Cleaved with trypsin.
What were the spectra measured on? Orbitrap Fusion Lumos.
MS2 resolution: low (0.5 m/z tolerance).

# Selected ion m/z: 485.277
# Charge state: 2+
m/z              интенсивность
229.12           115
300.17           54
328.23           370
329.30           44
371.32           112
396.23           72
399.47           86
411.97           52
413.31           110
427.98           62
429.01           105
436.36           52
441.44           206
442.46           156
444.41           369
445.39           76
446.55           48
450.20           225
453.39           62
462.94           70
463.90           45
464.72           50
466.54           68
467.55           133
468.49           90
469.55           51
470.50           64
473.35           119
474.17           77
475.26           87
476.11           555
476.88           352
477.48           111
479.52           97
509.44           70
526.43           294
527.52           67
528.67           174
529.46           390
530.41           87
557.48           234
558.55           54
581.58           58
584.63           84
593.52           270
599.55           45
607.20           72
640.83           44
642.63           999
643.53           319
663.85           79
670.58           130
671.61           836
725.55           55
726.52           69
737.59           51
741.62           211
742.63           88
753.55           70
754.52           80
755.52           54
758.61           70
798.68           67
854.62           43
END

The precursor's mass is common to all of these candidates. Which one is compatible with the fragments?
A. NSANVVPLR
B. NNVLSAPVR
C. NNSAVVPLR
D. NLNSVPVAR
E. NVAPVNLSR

B - NNVLSAPVR. b and y ions matched to peaks: 1 for A, 11 for B, 4 for C, 6 for D and 1 for E.

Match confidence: highly likely
Fragment matches:
| m/z | ion |
|---|---|
| 229.12 | b2 |
| 328.23 | b3 |
| 371.32 | y3 |
| 441.44 | b4 |
| 476.11 | precursor-H2O²⁺ |
| 529.46 | y5 |
| 530.41 | y5+i |
| 581.58 | b6-H2O |
| 599.55 | b6 |
| 642.63 | y6 |
| 643.53 | y6+i |
| 741.62 | y7 |
| 742.63 | y7+i |